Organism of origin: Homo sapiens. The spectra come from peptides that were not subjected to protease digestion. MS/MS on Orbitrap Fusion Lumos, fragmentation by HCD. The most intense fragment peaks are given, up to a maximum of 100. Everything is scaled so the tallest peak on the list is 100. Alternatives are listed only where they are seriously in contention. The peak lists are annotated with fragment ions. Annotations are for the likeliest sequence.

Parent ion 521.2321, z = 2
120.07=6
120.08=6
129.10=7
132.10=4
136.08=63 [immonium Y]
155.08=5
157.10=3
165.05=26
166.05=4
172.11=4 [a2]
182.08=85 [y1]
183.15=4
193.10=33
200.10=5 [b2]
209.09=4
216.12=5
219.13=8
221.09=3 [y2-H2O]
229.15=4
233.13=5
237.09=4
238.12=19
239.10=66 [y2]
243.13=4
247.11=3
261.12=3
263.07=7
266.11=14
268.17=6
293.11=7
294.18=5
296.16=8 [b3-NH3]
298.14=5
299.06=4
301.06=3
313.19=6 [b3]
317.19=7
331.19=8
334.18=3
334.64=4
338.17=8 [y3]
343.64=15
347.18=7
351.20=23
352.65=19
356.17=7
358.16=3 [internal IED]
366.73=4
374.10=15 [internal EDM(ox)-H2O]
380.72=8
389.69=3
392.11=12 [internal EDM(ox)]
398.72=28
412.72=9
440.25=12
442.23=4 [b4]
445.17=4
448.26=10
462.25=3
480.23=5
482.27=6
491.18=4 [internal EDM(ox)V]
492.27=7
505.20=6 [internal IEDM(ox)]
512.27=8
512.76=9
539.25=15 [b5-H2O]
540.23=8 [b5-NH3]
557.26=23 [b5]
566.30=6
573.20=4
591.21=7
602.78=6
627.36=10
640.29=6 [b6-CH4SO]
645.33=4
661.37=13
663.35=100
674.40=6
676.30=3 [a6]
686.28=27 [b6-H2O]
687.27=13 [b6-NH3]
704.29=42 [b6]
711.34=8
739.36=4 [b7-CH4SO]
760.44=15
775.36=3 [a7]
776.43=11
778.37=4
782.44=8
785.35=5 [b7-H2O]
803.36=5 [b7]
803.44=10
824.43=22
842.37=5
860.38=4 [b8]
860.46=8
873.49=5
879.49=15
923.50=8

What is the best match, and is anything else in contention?
1) QAIEDM(ox)VGY (confidence 99%)

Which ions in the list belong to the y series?
y1, y2 and y3.

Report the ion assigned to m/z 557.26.
Peak at m/z 557.26, assigned b5: the first 5 residues (QAIED), charge 1+.

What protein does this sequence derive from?
26S proteasome non-ATPase regulatory subunit 1 (PSMD1, Q99460), residues 527 to 535.